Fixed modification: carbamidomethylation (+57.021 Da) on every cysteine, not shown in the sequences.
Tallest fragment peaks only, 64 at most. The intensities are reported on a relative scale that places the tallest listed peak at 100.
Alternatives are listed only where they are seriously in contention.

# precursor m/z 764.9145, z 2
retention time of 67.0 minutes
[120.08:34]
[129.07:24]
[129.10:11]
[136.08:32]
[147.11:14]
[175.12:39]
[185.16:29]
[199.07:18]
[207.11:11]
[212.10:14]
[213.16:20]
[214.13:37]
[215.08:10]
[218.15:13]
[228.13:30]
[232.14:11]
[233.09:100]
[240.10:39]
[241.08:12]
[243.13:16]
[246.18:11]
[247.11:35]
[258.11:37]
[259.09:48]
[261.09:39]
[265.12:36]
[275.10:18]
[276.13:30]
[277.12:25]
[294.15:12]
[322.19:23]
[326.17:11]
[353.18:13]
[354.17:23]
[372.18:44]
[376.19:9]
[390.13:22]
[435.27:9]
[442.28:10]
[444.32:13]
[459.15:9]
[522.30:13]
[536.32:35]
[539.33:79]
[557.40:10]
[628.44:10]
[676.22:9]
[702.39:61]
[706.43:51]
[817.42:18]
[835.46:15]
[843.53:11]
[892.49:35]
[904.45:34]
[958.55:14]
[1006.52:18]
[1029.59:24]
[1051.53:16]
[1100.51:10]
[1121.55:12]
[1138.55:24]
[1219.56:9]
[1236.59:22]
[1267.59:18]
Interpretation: EQLEADSQALLLAK (confidence 99%)
Theoretical neutral mass: 1527.8144 Da | Bond coverage: 9 of 13 | From protein: Rootletin (Crocc, Q8CJ40) | Protein's organism: Mus musculus | Precursor neutral mass: 1527.814 Da | Order not fixed by the main ion series: E1-Q2, L3-E4, S7-Q8
Annotation: 129.10 (y1-H2O), 147.11 (y1), 218.15 (y2), 240.10 (b2-H2O), 241.08 (b2-NH3), 258.11 (b2), 353.18 (b3-H2O), 354.17 (b3-NH3), 444.32 (y4), 557.40 (y5), 628.44 (y6), 843.53 (y8), 958.55 (y9), 1029.59 (y10)

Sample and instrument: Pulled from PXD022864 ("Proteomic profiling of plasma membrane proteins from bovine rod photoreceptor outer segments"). The study covers Bos taurus and Mus musculus. Sample conditions: material: retina serial section; section number: 4. The proteins underwent trypsin digestion. The measurements used Q Exactive HF as the mass spectrometer and HCD for fragmentation.